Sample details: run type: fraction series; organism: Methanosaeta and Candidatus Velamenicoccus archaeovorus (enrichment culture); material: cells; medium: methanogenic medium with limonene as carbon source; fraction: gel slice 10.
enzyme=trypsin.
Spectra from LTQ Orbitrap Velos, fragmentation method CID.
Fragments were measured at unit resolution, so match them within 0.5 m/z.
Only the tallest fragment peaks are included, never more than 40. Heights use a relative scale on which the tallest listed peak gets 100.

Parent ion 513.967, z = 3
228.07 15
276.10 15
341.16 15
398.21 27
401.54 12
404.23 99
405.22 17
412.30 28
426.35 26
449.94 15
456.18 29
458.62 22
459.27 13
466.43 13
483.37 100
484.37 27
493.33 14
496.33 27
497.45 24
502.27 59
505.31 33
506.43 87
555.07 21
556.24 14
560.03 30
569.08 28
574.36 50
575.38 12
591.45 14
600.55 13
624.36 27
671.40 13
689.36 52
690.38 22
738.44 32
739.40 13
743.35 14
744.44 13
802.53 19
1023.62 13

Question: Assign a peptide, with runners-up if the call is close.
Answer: LGGIAVLNLDGIQTR - 0.99

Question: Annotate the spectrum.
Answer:
- 228.07: b3+
- 276.10: y2+
- 341.16: b4+
- 404.23: y3+
- 405.22: y3+ isotope
- 412.30: b5+
- 426.35: b9++
- 458.62: y8++
- 483.37: a6+ or b10++
- 493.33: b6-H2O+
- 506.43: y9-H2O++
- 560.03: b12-H2O++
- 569.08: b12++
- 574.36: y5+
- 575.38: y5+ isotope
- 591.45: y11-H2O++
- 600.55: y11++
- 624.36: b7+
- 671.40: y6-H2O+
- 689.36: y6+
- 690.38: y6+ isotope
- 738.44: b8+
- 739.40: b8+ isotope
- 802.53: y7+
- 1023.62: b11+

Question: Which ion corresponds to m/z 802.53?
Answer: Peak m/z 802.53 -> y7+: the last 7 residues (LDGIQTR), charge 1+.

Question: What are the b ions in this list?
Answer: b3, b4, b5, b7, b8, b9, b11 and b12.

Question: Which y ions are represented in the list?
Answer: y2, y3, y5, y6, y7, y8 and y11.

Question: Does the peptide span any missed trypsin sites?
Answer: Missed cleavages: none.